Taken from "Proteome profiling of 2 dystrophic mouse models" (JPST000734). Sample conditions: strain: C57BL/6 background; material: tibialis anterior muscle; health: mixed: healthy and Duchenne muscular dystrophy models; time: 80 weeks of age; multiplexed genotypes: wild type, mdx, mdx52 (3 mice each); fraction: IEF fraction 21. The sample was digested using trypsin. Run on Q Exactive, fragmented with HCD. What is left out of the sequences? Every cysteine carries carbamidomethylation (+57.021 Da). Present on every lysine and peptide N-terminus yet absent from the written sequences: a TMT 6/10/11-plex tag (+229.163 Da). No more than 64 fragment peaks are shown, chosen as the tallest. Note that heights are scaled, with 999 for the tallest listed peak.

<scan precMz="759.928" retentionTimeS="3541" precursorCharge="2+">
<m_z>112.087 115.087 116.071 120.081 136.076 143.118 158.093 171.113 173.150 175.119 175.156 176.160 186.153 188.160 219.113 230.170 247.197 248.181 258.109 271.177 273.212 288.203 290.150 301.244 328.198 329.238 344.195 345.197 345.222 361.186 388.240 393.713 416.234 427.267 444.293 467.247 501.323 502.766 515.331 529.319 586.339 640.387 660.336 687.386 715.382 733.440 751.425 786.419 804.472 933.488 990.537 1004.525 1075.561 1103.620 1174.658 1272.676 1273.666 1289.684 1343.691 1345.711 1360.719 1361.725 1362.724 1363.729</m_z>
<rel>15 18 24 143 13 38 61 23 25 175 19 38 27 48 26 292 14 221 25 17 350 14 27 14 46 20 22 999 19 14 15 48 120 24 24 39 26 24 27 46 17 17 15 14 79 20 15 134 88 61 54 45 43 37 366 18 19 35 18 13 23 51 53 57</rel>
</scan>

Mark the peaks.
y1 +R	175.119
y2 +L	288.203
y3 +G	345.222
y4 +V	444.293
y5 +A	515.331
y7 +FA	733.440
y8 +A	804.472
y10 +GE	990.537
y11 +I	1103.620
y12 +A	1174.658
b1 +N[+0.9840]	345.197
b2 +A	416.234
b3 +I	529.319
b4 +G	586.339
b5 +E	715.382
b6 +A	786.419
b7 +F	933.488
b8 +A	1004.525
b9 +A	1075.561
y1-NH3	158.093
y2-NH3	271.177
y3-NH3	328.198
y4-NH3	427.267
a2	388.240
a3	501.323
a5	687.386
IG-CO internal	143.118
IG internal	171.113
AF internal	219.113
GEA internal	258.109
AFA internal	290.150
AFAA internal	361.186
immonium R-NH3	112.087
immonium F	120.081
tag ion	230.170

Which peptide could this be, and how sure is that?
{"N[+0.9840]AIGEAFAAVGLR": "99%"}

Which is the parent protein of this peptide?
Obscurin (Obscn, A2AAJ9), residues 85 to 97.

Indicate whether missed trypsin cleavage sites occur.
Missed cleavages: none.

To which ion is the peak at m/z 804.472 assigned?
The m/z 804.472 peak is y8, meaning the last 8 residues (AFAAVGLR), charge 1+.

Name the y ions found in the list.
y1, y2, y3, y4, y5, y7, y8, y10, y11 and y12.